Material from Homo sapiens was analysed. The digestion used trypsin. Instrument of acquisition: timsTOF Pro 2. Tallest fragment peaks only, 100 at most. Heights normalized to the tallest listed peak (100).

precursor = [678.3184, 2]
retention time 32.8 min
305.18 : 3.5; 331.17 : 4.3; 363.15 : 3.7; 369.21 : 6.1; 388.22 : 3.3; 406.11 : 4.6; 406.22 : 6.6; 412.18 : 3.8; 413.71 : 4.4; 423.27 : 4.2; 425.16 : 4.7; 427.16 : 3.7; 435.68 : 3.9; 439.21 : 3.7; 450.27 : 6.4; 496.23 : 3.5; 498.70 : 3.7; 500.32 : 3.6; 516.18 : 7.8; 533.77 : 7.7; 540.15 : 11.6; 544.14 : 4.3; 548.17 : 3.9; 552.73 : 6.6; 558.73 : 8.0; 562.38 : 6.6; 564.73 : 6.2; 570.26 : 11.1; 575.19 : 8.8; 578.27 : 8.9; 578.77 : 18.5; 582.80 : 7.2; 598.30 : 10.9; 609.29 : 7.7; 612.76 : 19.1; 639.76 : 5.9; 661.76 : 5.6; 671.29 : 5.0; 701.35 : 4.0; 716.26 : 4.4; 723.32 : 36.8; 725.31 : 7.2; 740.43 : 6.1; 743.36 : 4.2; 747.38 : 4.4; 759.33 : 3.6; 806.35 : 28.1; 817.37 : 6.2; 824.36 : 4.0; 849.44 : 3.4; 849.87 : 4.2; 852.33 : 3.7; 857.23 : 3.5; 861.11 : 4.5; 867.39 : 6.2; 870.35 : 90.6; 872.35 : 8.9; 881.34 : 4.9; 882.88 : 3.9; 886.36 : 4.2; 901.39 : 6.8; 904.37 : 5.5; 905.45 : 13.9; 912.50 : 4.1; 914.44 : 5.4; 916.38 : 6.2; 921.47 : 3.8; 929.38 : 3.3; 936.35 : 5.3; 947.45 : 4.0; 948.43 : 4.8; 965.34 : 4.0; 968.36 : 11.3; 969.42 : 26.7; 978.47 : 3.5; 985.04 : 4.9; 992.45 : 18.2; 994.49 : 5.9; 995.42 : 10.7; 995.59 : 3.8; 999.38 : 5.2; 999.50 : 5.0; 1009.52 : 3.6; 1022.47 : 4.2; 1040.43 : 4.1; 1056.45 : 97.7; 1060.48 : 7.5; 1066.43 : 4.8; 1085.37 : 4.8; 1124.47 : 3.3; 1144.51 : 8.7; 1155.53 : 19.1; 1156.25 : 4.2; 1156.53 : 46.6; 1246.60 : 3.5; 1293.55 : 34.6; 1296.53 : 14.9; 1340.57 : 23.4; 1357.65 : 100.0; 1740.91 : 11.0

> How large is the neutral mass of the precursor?
The expression (m/z − 1.00728) × 2 evaluates to 1354.622 Da.

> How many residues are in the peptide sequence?
The peptide has 13 residues.

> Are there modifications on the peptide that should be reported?
Yes, oxidation on M6.

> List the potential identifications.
{"SIVSVM[Oxidation]DSDTTGK": 0.99}

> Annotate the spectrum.
y3: 305.18
b4-H2O: 369.21
y4-H2O: 388.22
y8++: 435.68
y11++: 578.27
y7: 723.32
y8-CH4SO: 806.35
b8-H2O: 817.37
y8: 870.35
y9: 969.42
y10-CH4SO: 992.45
y10: 1056.45
y11: 1155.53

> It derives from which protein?
Calpain small subunit 2 (CAPNS2, Q96L46), residues 126 to 138.